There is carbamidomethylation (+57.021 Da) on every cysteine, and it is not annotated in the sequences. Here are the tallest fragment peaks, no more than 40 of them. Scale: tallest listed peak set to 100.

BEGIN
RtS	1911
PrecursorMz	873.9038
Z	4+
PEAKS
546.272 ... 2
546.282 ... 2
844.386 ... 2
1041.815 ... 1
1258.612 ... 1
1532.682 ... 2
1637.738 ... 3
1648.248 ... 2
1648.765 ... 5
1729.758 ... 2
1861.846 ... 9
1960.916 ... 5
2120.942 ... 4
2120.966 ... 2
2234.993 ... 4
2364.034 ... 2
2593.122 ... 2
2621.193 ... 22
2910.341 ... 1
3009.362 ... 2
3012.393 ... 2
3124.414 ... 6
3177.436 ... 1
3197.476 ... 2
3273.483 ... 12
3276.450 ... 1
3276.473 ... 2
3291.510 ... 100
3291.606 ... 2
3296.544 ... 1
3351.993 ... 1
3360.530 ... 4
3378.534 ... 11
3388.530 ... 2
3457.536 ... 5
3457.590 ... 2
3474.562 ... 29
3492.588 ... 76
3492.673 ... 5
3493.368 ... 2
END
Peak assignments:
- 546.282: y4
- 1041.815: y26+++
- 1258.612: b12
- 1532.682: b14
- 1637.738: y28-NH3++
- 1729.758: b16-NH3
- 1861.846: y15
- 1960.916: y16
- 2120.942: y17
- 2234.993: y18
- 2364.034: y19
- 3009.362: y25
- 3177.436: y27-NH3
- 3273.483: y28-H2O
- 3291.510: y28
- 3360.530: y29-H2O
- 3378.534: y29
- 3492.588: precursor
First choice: NSPANTSTKDLENCVDVSEHQEKTFDHFSR
Conf.: 0.90
Next best: nothing close
Calculated monoisotopic mass: 3491.5648 Da
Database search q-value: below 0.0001
Source protein: Thiol-activated cytolysin (D1632_04110, A0A3M7LGC3)
Protein positions: 54-83
Residues the ladder does not order: P3-A4, T6-L11, D16-D26, H27-R30

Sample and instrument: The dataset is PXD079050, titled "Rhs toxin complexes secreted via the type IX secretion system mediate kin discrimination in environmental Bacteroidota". Source organism: Chryseobacterium nematophagum. Conditions of this sample: material: culture supernatant (secreted proteins); genotype: wild type; time: overnight culture; extract: TCA precipitation. Digested with trypsin. Mass spectrometer used: timsTOF HT.